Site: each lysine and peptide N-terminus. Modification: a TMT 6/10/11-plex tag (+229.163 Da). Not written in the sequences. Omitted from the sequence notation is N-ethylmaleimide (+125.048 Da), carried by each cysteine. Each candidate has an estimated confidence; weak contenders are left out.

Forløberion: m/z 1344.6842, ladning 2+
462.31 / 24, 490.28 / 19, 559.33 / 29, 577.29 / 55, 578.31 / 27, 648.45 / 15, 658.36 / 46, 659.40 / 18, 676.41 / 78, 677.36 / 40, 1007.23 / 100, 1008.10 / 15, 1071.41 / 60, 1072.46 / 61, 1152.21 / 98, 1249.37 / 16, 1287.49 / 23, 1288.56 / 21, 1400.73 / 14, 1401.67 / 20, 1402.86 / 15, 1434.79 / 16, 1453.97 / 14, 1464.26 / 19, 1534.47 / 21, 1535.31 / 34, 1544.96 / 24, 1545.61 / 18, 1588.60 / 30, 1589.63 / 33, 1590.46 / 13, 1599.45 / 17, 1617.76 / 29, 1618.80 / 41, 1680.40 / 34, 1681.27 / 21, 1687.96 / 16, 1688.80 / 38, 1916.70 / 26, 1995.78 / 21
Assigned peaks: y9 = 1071.41; y11 +SE = 1287.49; y12 +L = 1400.73; y14 +GM = 1588.60; y18++ = 1007.23; b2 +IF = 490.28; b4 +SV = 676.41; b10 = 1288.56; b11 +L = 1401.67; b13 +SE = 1617.76; y18-NH3 = 1995.78; b3-H2O = 559.33; b4-H2O = 658.36; a4 = 648.45; a8 = 1072.46; a2 or y4 = 462.31; b3 or y5 = 577.29; b4-H2O M+1 = 659.40; b4 M+1 = 677.36; b11 M+1 = 1402.86; y14 M+1 = 1589.63
Best match: IFSVPPTEGMLSEPSFYDTVSR - 0.90
Modifications: only the fixed ones
Elemental formula: C119[13C]4H187N26[15N]O38S
Precursor error: +6.8 ppm
Matched intensity: 60%
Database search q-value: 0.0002
From protein: Small integral membrane protein 19 (Smim19, Q80ZU4)
Residues: 53-74
Species: Mus musculus
Neutral mass: 2687.354 Da
Residues whose order the peaks leave open: I1-F2, S3-V4, P5-E8, G9-M10, S12-E13, P14-R22

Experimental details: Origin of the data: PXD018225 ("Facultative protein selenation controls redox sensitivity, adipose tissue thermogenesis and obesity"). Sample: Mus musculus. The proteins underwent trypsin digestion. Instrument: LTQ Orbitrap Velos; fragmentation: CID. Fragments were measured at unit resolution, so match them within 0.5 m/z.